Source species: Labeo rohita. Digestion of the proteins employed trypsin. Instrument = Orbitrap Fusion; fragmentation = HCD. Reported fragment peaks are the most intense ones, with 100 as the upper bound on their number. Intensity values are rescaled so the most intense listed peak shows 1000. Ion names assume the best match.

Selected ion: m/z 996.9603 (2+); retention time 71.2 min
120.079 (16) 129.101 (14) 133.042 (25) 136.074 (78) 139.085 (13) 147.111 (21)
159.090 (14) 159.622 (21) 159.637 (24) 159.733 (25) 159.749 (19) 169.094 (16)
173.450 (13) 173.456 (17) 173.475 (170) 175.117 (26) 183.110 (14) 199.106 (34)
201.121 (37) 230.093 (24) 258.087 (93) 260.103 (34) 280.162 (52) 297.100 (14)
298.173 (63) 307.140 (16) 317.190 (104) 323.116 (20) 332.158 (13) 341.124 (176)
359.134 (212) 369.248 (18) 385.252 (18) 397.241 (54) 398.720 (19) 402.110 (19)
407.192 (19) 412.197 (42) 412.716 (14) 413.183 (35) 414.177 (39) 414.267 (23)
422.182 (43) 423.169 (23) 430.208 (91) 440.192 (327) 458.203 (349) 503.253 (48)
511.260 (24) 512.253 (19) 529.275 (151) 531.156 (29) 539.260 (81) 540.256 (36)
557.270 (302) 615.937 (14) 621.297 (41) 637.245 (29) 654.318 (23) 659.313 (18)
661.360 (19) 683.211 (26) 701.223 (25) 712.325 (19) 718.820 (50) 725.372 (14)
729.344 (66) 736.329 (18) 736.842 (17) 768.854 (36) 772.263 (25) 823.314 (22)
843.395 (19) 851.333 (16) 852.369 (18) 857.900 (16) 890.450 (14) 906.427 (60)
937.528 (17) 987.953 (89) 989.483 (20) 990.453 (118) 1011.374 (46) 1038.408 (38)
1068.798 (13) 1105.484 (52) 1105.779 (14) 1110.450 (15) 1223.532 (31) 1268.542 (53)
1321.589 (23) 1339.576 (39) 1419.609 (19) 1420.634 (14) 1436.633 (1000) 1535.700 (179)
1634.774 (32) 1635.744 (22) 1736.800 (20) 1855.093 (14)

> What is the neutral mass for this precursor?
Multiplying (m/z − 1.00728) by 2 gives a neutral mass of 1991.906 Da.

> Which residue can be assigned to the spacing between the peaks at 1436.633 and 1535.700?
The distance between the peaks is 99.067, which fits the residue mass of valine (V), 99.068.

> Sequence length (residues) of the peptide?
Peptide length = 18 residues.

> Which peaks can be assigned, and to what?
175.117 = y1; 317.190 = y3; 503.253 = y5; 729.344 = y7; 843.395 = y8; 990.453 = y9; 1105.484 = y10; 1268.542 = y11; 1339.576 = y12; 1436.633 = y13; 718.820 = y13^2+; 1535.700 = y14; 1634.774 = y15; 258.087 = b2; 359.134 = b3; 458.203 = b4; 557.270 = b5; 654.318 = b6; 712.325 = y7-NH3; 1419.609 = y13-NH3; 341.124 = b3-H2O; 440.192 = b4-H2O; 539.260 = b5-H2O; 133.042 = a1; 230.093 = a2; 430.208 = a4; 529.275 = a5; 987.953 = p-H2O^2+; 169.094 = internal-PA; 183.110 = internal-TV-H2O; 199.106 = internal-PT; 201.121 = internal-TV; 280.162 = internal-PTV-H2O; 298.173 = internal-PTV; 332.158 = internal-PAY; 397.241 = internal-PTVV; 120.079 = imm(F); 136.074 = imm(Y)

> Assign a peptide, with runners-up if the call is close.
1. C(cam)PTVVPAYDFNPEADAAR	0.99

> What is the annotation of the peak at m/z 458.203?
m/z 458.203 is labelled b4, which refers to the first 4 residues (CPTV), charge 1+.